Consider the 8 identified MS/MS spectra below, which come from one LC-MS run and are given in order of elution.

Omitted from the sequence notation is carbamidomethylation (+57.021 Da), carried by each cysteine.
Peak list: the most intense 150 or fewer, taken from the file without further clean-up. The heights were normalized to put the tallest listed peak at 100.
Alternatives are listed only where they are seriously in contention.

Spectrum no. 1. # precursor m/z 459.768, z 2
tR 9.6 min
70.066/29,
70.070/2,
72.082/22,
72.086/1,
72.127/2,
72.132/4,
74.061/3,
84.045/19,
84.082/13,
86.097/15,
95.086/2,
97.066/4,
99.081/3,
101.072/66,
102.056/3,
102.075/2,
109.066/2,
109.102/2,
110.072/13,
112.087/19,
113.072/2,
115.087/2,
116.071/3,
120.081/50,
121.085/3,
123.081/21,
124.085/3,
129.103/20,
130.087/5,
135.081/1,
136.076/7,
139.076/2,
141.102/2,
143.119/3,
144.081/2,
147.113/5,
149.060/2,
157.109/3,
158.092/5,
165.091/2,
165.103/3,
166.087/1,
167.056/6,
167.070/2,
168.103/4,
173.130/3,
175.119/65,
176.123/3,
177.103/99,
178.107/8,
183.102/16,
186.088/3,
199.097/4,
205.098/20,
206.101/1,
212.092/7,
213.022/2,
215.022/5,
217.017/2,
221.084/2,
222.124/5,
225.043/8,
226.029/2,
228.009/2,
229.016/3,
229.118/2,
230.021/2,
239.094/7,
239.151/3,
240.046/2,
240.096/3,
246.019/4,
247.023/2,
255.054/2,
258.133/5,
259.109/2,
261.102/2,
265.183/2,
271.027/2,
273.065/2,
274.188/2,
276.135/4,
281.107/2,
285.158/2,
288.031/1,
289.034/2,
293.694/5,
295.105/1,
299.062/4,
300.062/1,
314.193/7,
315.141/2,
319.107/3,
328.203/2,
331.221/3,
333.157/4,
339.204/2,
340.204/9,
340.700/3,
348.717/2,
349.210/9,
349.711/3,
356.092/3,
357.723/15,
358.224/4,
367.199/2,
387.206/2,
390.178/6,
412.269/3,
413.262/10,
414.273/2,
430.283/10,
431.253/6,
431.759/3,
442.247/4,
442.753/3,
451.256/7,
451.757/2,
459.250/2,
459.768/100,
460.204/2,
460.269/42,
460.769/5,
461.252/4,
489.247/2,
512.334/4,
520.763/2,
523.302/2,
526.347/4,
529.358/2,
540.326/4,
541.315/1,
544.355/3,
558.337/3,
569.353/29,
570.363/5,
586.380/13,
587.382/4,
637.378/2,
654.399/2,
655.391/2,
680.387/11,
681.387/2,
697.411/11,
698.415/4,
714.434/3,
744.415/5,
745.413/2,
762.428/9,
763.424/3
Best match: GFQGVVRR
Chance of being right: 0.99
Next best: -
Share of listed intensity explained: 63%
Labelled peaks: {"72.082": "immonium V", "84.045": "immonium Q-NH3", "101.072": "immonium Q", "102.075": "immonium Q isotope", "112.087": "immonium R-NH3", "120.081": "immonium F", "121.085": "immonium F isotope", "157.109": "y1-H2O", "158.092": "y1-NH3", "175.119": "y1", "176.123": "y1 isotope", "177.103": "a2", "178.107": "a2 isotope", "186.088": "internal-QG", "205.098": "b2", "206.101": "b2 isotope", "265.183": "y4++", "276.135": "internal-FQ", "285.158": "internal-QGV", "293.694": "y5++", "314.193": "y2-NH3", "331.221": "y2", "333.157": "b3", "349.210": "y6-NH3++", "349.711": "y6-NH3++ isotope", "357.723": "y6++", "358.224": "y6++ isotope", "390.178": "b4", "412.269": "internal-GVVR", "413.262": "y3-NH3", "431.253": "y7++", "431.759": "y7++ isotope", "451.256": "prec-NH3++", "451.757": "prec-NH3++ isotope", "459.768": "prec++", "460.269": "prec++ isotope", "460.769": "prec++ 2nd isotope", "461.252": "a5", "489.247": "b5", "512.334": "y4-NH3", "529.358": "y4", "569.353": "y5-NH3", "586.380": "y5", "587.382": "y5 isotope", "697.411": "y6-NH3", "698.415": "y6-NH3 isotope", "714.434": "y6", "744.415": "b7", "745.413": "b7 isotope"}

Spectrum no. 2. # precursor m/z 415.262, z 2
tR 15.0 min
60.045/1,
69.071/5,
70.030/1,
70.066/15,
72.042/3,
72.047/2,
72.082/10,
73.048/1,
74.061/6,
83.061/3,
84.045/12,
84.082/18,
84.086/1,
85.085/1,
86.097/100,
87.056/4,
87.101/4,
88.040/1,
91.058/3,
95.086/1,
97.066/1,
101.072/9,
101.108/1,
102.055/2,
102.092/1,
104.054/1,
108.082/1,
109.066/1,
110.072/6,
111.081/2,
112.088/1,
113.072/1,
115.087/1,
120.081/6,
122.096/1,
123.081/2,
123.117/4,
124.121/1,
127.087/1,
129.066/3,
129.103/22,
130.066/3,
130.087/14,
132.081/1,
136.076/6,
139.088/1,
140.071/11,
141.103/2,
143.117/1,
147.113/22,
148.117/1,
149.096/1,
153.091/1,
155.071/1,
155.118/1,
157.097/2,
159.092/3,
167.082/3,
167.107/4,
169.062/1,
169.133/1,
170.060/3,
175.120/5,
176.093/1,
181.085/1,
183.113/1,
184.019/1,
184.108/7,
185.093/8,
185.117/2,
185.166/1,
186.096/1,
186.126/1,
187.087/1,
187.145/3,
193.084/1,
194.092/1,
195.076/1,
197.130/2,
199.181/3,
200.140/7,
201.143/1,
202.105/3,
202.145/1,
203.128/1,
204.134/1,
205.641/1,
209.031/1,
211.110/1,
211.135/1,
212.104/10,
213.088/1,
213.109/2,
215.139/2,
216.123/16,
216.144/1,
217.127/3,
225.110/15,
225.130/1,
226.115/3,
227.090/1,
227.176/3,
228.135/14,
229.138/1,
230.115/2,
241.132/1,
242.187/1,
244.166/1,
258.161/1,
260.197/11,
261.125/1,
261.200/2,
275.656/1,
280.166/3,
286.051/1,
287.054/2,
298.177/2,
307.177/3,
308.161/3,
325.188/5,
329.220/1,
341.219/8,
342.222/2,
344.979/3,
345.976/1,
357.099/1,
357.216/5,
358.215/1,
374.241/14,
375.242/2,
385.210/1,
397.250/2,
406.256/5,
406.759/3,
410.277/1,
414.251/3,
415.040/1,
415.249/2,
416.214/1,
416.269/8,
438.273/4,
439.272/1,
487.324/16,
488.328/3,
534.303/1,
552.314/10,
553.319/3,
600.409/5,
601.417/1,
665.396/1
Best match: QTIINIK
Chance of being right: 0.99
Next best: -
Share of listed intensity explained: 59%
Labelled peaks: {"74.061": "immonium T", "84.045": "immonium Q-NH3", "84.082": "immonium K-NH3", "85.085": "immonium K-NH3 isotope", "86.097": "immonium L/I", "87.056": "immonium N", "87.101": "immonium L/I isotope", "101.072": "a1", "101.108": "immonium K", "129.103": "y1-H2O", "130.087": "y1-NH3", "147.113": "y1", "148.117": "y1 isotope", "187.145": "internal-TI-CO", "197.130": "internal-TI-H2O", "199.181": "internal-II-CO", "200.140": "internal-IN-CO", "201.143": "internal-IN-CO isotope", "212.104": "b2-H2O", "213.088": "b2-NH3", "213.109": "b2-H2O isotope", "215.139": "internal-TI", "227.176": "internal-II", "228.135": "internal-IN", "229.138": "internal-IN isotope", "230.115": "b2", "242.187": "y2-H2O", "244.166": "y4++", "260.197": "y2", "261.200": "y2 isotope", "325.188": "b3-H2O", "341.219": "internal-IIN", "342.222": "internal-IIN isotope", "357.216": "y3-NH3", "374.241": "y3", "375.242": "y3 isotope", "406.256": "prec-H2O++", "406.759": "prec-H2O++ isotope", "438.273": "b4-H2O", "439.272": "b4-H2O isotope", "487.324": "y4", "488.328": "y4 isotope", "552.314": "b5-H2O", "553.319": "b5-H2O isotope", "600.409": "y5", "601.417": "y5 isotope", "665.396": "b6-H2O"}

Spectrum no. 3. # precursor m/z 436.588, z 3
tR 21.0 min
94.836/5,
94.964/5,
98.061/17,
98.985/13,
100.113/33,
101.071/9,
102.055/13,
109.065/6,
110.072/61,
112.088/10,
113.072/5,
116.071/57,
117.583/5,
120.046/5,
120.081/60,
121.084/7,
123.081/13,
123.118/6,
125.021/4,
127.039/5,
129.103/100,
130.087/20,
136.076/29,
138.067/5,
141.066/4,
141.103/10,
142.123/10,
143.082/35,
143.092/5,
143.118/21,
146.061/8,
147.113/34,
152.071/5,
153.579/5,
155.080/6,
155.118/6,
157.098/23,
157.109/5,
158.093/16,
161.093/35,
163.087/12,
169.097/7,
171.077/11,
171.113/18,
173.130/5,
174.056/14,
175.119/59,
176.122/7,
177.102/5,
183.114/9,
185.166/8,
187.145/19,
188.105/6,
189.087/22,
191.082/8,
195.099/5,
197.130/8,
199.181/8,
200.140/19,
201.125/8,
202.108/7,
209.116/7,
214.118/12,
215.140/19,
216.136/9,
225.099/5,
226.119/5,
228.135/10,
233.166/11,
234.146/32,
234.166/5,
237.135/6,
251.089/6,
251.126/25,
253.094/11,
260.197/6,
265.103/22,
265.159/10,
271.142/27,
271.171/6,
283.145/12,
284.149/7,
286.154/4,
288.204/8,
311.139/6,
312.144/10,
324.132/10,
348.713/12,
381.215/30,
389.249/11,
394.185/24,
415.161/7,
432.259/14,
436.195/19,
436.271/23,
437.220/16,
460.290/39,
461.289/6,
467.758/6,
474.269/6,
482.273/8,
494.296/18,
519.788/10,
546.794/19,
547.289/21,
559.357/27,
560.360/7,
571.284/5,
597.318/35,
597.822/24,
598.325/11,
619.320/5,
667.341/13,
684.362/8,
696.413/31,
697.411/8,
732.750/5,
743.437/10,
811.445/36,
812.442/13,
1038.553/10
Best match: LGVNIDHVATLR
Chance of being right: 0.99
Next best: -
Share of listed intensity explained: 24%
Labelled peaks: {"110.072": "immonium H", "112.088": "immonium R-NH3", "143.118": "a2", "157.109": "y1-H2O", "158.093": "y1-NH3", "171.113": "b2", "175.119": "y1", "176.122": "y1 isotope", "271.142": "internal-GVN", "288.204": "y2", "348.713": "y6++", "389.249": "y3", "460.290": "y4", "461.289": "y4 isotope", "519.788": "y9++", "559.357": "y5", "560.360": "y5 isotope", "696.413": "y6", "697.411": "y6 isotope", "811.445": "y7", "812.442": "y7 isotope"}

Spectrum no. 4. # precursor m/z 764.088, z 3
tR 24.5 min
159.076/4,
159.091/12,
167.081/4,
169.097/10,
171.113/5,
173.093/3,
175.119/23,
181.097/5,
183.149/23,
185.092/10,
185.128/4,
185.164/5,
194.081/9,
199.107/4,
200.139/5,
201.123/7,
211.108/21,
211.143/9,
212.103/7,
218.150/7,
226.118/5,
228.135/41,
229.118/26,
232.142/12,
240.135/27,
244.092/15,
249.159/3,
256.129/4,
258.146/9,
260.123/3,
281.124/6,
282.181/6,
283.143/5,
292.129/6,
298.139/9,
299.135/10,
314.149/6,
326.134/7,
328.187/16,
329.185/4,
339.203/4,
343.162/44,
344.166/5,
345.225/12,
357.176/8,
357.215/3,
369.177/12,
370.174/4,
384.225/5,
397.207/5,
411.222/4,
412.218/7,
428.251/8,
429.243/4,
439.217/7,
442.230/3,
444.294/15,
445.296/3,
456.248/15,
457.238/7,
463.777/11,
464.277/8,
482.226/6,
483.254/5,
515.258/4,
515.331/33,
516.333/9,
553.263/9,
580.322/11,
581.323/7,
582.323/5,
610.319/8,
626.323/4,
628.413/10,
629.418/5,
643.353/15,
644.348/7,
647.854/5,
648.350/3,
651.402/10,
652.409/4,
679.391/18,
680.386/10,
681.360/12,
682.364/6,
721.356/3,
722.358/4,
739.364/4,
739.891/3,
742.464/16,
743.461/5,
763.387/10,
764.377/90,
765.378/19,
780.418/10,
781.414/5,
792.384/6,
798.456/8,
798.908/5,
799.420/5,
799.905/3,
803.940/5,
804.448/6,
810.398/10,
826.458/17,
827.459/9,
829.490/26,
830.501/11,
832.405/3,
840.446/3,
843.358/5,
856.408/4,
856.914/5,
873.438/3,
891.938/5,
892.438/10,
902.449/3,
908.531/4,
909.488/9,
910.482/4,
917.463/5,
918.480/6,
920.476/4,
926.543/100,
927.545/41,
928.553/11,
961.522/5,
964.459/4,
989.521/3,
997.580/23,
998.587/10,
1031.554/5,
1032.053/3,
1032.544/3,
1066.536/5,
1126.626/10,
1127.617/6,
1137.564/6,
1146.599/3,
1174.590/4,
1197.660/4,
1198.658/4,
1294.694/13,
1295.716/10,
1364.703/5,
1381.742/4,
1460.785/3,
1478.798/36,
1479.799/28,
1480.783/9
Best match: VQDLVEKPSPAEAPSNLAVIGR
Chance of being right: 0.99
Next best: -
Share of listed intensity explained: 58%
Labelled peaks: {"167.081": "internal-PS-H2O", "169.097": "internal-PA", "171.113": "internal-AV", "175.119": "y1", "185.092": "internal-PS", "185.128": "internal-LA", "200.139": "a2", "201.123": "internal-DL-CO", "211.108": "b2-NH3", "228.135": "b2", "229.118": "internal-DL", "232.142": "y2", "240.135": "internal-EK-H2O", "244.092": "internal-QD", "256.129": "internal-SPA", "258.146": "internal-EK", "281.124": "internal-PSN-H2O", "298.139": "internal-PAE", "299.135": "internal-PSN", "326.134": "b3-NH3", "328.187": "internal-DLV", "339.203": "internal-VEK-H2O", "343.162": "b3", "344.166": "b3 isotope", "345.225": "y3", "357.176": "internal-QDL", "357.215": "internal-VEK", "369.177": "internal-PAEA", "370.174": "internal-APSN", "412.218": "internal-PSNL", "428.251": "a4", "439.217": "b4-NH3", "442.230": "internal-EKPS", "444.294": "y4", "445.296": "y4 isotope", "456.248": "b4", "463.777": "y9++", "464.277": "y9++ isotope", "482.226": "internal-PSPAE", "483.254": "internal-PSNLA", "515.331": "y5", "516.333": "y5 isotope", "553.263": "internal-PSPAEA", "582.323": "internal-PSNLAV", "628.413": "y6", "629.418": "y6 isotope", "647.854": "y13++", "648.350": "y13++ isotope", "742.464": "y7", "743.461": "y7 isotope", "803.940": "y16++", "804.448": "y16++ isotope", "829.490": "y8", "830.501": "y8 isotope", "908.531": "y9-H2O", "926.543": "y9", "927.545": "y9 isotope", "928.553": "y9 2nd isotope", "997.580": "y10", "998.587": "y10 isotope", "1126.626": "y11", "1197.660": "y12", "1198.658": "y12 isotope", "1364.703": "b13", "1381.742": "y14", "1460.785": "y15-H2O", "1478.798": "y15", "1479.799": "y15 isotope"}

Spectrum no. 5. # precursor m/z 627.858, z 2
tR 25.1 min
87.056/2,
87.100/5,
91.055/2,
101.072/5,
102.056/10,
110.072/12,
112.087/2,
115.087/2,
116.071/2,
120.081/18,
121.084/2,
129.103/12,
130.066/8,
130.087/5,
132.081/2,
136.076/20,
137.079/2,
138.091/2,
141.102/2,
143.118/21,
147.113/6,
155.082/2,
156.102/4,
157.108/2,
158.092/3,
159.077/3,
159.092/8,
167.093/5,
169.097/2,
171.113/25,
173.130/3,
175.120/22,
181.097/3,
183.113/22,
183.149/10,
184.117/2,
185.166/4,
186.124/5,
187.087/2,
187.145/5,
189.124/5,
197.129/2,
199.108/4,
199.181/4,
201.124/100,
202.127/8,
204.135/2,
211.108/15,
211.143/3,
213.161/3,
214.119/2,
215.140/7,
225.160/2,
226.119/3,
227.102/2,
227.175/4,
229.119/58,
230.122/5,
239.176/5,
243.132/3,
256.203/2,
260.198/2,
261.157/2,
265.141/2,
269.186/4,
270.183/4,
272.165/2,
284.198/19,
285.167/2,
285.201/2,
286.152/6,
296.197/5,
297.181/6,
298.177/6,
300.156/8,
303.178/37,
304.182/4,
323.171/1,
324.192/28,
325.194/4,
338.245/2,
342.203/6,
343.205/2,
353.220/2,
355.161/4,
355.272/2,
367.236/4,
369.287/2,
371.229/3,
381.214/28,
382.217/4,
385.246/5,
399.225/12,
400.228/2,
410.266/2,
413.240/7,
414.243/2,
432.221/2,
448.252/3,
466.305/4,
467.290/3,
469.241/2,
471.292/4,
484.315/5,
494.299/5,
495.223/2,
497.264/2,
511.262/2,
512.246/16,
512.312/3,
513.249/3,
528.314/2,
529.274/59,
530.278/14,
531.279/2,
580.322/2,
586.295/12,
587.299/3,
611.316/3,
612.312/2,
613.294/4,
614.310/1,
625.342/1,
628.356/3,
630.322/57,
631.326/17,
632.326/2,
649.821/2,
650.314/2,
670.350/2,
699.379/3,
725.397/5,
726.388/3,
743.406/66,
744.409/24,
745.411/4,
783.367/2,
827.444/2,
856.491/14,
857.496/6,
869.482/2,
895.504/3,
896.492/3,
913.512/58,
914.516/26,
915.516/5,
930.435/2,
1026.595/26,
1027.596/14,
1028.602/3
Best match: EVLGLLTPEQR
Chance of being right: 0.99
Next best: -
Share of listed intensity explained: 74%
Labelled peaks: {"101.072": "immonium Q", "102.056": "a1", "112.087": "immonium R-NH3", "143.118": "internal-LG-CO", "157.108": "y1-H2O", "158.092": "y1-NH3", "171.113": "internal-LG", "175.120": "y1", "181.097": "internal-TP-H2O", "185.166": "internal-VL-CO", "187.145": "internal-LT-CO", "197.129": "internal-LT-H2O", "199.108": "internal-TP", "199.181": "internal-LL-CO", "201.124": "a2", "202.127": "a2 isotope", "211.108": "b2-H2O", "213.161": "internal-VL", "215.140": "internal-LT", "227.102": "internal-PE", "227.175": "internal-LL", "229.119": "b2", "230.122": "b2 isotope", "270.183": "internal-VLG", "284.198": "internal-LGL", "285.167": "y2-H2O", "285.201": "internal-LGL isotope", "286.152": "y2-NH3", "303.178": "y2", "304.182": "y2 isotope", "324.192": "b3-H2O", "325.194": "b3-H2O isotope", "342.203": "b3", "343.205": "b3 isotope", "355.161": "internal-PEQ", "371.229": "a4", "381.214": "b4-H2O", "382.217": "b4-H2O isotope", "385.246": "internal-GLLT", "399.225": "b4", "400.228": "b4 isotope", "432.221": "y3", "448.252": "y8-H2O++", "484.315": "a5", "494.299": "b5-H2O", "511.262": "y4-H2O", "512.246": "y4-NH3", "512.312": "b5", "513.249": "y4-NH3 isotope", "529.274": "y4", "530.278": "y4 isotope", "531.279": "y4 2nd isotope", "613.294": "y5-NH3", "630.322": "y5", "631.326": "y5 isotope", "632.326": "y5 2nd isotope", "725.397": "y6-H2O", "743.406": "y6", "744.409": "y6 isotope", "745.411": "y6 2nd isotope", "856.491": "y7", "857.496": "y7 isotope", "895.504": "y8-H2O", "896.492": "y8-NH3", "913.512": "y8", "914.516": "y8 isotope", "915.516": "y8 2nd isotope", "1026.595": "y9", "1027.596": "y9 isotope", "1028.602": "y9 2nd isotope"}

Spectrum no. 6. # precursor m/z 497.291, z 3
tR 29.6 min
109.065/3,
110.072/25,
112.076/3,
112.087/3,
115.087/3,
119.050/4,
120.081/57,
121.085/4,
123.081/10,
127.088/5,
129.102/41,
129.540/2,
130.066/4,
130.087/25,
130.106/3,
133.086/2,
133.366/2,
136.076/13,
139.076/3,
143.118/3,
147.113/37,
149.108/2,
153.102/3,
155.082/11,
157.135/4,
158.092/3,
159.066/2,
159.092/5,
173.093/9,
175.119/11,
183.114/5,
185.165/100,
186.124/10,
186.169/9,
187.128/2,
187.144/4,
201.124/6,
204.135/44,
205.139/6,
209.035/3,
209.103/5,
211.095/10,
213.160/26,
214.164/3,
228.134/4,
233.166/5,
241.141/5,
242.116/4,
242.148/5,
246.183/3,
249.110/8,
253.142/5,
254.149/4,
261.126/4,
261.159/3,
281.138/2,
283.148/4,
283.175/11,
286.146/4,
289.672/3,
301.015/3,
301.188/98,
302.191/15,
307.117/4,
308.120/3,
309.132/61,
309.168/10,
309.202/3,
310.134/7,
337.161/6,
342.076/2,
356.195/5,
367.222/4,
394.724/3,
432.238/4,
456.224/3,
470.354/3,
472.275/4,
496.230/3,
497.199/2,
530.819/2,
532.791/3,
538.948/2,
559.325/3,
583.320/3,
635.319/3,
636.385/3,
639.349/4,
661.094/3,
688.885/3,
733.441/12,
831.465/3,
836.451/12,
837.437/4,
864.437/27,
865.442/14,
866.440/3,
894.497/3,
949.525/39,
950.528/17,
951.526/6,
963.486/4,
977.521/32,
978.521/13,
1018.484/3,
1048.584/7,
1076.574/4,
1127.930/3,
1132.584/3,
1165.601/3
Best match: LVLFERNFGLPGK
Chance of being right: 0.99
Next best: -
Share of listed intensity explained: 48%
Labelled peaks: {"112.087": "immonium R-NH3", "120.081": "immonium F", "121.085": "immonium F isotope", "127.088": "internal-PG-CO", "129.102": "y1-H2O", "130.087": "y1-NH3", "147.113": "y1", "155.082": "internal-PG", "185.165": "a2", "186.124": "y2-H2O", "186.169": "a2 isotope", "187.128": "y2-H2O isotope", "204.135": "y2", "205.139": "y2 isotope", "213.160": "b2", "214.164": "b2 isotope", "233.166": "internal-LF-CO", "261.159": "internal-LF", "283.175": "y3-H2O", "301.188": "y3", "302.191": "y3 isotope", "639.349": "y11++", "688.885": "y12++"}

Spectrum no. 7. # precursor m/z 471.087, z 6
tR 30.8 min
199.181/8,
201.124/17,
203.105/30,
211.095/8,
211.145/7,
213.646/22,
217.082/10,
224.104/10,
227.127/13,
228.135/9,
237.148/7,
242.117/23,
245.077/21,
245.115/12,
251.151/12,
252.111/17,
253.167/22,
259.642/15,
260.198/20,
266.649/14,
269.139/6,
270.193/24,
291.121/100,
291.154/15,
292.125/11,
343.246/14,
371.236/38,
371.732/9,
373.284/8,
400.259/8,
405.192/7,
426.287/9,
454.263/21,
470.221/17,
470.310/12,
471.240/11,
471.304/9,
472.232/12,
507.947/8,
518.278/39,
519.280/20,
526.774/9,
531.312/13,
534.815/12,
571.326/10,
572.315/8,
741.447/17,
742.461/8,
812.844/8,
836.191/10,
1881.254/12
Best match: IRTM(+15.99)PGSLDEALHNLEKDHQFLLK
Chance of being right: 0.90
Next best: -
Share of listed intensity explained: 26%
Labelled peaks: {"224.104": "internal-PGS-H2O", "242.117": "internal-PGS", "253.167": "b2-NH3", "259.642": "b4++", "260.198": "y2", "270.193": "b2", "343.246": "a3", "373.284": "y3", "405.192": "internal-RTM(+15.99)", "507.947": "y12+++", "518.278": "b4", "519.280": "b4 isotope"}

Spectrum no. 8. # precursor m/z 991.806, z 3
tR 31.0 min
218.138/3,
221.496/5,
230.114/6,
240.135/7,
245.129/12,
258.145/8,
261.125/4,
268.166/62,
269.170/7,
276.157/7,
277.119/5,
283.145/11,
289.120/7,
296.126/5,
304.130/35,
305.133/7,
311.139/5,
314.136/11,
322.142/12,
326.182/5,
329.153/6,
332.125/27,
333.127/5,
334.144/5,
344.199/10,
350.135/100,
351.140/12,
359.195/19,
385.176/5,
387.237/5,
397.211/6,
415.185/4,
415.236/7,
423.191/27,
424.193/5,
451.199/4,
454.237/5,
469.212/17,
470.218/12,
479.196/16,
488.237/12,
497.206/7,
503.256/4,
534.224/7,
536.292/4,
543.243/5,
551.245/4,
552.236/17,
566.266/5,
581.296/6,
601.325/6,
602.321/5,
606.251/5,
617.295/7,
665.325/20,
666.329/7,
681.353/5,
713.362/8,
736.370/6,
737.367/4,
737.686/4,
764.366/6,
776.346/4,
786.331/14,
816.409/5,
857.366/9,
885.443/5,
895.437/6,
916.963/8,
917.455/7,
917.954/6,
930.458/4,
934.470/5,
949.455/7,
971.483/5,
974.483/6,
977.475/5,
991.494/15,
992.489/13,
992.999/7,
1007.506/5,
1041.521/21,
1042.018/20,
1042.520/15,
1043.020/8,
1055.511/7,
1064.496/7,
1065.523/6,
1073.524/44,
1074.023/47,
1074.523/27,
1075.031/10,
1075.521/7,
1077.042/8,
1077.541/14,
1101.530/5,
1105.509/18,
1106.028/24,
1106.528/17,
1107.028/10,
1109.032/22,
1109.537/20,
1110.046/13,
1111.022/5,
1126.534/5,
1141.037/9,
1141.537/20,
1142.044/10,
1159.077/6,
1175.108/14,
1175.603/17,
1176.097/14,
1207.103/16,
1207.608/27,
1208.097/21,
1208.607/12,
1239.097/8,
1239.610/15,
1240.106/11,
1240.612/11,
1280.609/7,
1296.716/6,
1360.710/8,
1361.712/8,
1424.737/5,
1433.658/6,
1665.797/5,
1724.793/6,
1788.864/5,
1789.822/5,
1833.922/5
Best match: EGYFPVAPTDTQQDIRTEM(+15.99)ILEM(+15.99)EK
Chance of being right: 0.90
Next best: -
Share of listed intensity explained: 49%
Labelled peaks: {"258.145": "y2-H2O", "268.166": "internal-PVA", "269.170": "internal-PVA isotope", "276.157": "y2", "296.126": "internal-PTD-H2O", "314.136": "internal-PTD", "322.142": "a3", "332.125": "b3-H2O", "333.127": "b3-H2O isotope", "344.199": "internal-FPV", "350.135": "b3", "351.140": "b3 isotope", "359.195": "y3-CH4SO", "385.176": "internal-APTD", "415.185": "internal-PTDT", "415.236": "internal-FPVA", "423.191": "y3", "424.193": "y3 isotope", "469.212": "a4", "479.196": "b4-H2O", "488.237": "y4-CH4SO", "497.206": "b4", "503.256": "internal-EM(+15.99)IL", "534.224": "y4-H2O", "543.243": "internal-PTDTQ", "552.236": "y4", "581.296": "internal-PVAPTD", "601.325": "y5-CH4SO", "665.325": "y5", "666.329": "y5 isotope", "736.370": "a7", "737.367": "a7 isotope", "764.366": "b7", "1073.524": "y18-CH4SO++", "1074.023": "y18-CH4SO++ isotope", "1074.523": "y18-CH4SO++ 2nd isotope", "1075.031": "y18-CH4SO++ 3rd isotope", "1105.509": "y18++", "1141.037": "y19++", "1141.537": "y19++ isotope", "1142.044": "y19++ 2nd isotope", "1207.103": "y21-CH4SO++", "1207.608": "y21-CH4SO++ isotope", "1239.097": "y21++", "1424.737": "y11"}

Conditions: The biological source of the sample is Nitrospira moscoviensis. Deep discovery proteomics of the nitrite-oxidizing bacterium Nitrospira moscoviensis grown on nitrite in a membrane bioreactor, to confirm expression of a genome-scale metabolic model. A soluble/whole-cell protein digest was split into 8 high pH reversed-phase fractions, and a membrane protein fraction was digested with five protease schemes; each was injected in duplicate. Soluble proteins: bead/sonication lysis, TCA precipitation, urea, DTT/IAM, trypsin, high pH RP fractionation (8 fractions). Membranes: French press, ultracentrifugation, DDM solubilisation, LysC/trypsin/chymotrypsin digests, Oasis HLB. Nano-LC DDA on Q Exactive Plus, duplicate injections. Experimental condition: strain: M-1; genome: NZ_CP011801.1; material: cells; medium: NOB mineral salts medium with nitrite; setting: membrane bioreactor, steady state; extract: membrane protein fraction (DDM solubilised). Proteins were cut into peptides with trypsin.